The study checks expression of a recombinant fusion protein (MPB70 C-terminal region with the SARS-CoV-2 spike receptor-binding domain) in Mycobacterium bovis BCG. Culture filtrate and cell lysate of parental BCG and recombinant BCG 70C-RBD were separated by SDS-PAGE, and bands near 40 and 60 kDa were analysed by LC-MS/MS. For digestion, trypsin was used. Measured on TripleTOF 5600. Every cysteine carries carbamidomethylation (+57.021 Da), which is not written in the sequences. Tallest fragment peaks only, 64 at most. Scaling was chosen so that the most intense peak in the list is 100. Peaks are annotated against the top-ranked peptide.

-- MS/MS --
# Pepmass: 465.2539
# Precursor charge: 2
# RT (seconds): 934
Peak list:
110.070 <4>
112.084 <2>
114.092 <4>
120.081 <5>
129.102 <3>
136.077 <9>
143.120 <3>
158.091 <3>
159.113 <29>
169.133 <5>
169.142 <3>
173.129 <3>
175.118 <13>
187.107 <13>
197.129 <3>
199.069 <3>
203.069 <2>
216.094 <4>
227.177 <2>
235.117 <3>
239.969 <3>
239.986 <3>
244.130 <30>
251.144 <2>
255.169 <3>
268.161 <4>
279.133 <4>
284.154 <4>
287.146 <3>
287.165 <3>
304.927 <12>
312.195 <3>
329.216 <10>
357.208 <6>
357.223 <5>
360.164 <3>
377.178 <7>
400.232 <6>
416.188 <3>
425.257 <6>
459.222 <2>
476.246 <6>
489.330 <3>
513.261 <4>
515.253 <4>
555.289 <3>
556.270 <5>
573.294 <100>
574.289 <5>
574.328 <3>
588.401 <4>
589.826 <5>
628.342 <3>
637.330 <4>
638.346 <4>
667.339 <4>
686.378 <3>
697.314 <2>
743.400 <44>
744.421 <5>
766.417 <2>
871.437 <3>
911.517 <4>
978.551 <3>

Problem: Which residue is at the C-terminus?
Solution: Arginine, written R.

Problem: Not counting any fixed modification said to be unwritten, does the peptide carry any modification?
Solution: No.

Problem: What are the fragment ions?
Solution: [(175.118, "y_1 +R"), (377.178, "y_3 +SD"), (476.246, "y_4 +V"), (573.294, "y_5 +P"), (287.146, "y_5^2"), (686.378, "y_6 +L"), (743.400, "y_7 +G"), (187.107, "b_2 +SV"), (244.130, "b_3 +G"), (357.208, "b_4 +L"), (158.091, "y_1-NH3"), (459.222, "y_4-NH3"), (555.289, "y_5-H2O"), (556.270, "y_5-NH3"), (159.113, "a_2"), (329.216, "a_4"), (169.133, "int. PV-CO"), (197.129, "int. PV"), (203.069, "int. SD"), (268.161, "int. GLP"), (284.154, "int. PVS"), (112.084, "Imm-R-NH3"), (574.289, "y_5 13C")]

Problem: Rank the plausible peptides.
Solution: SVGLPVSDR (0.99)

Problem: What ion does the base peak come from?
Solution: Identity of m/z 573.294: y_5 - the last 5 residues (PVSDR), charge 1+.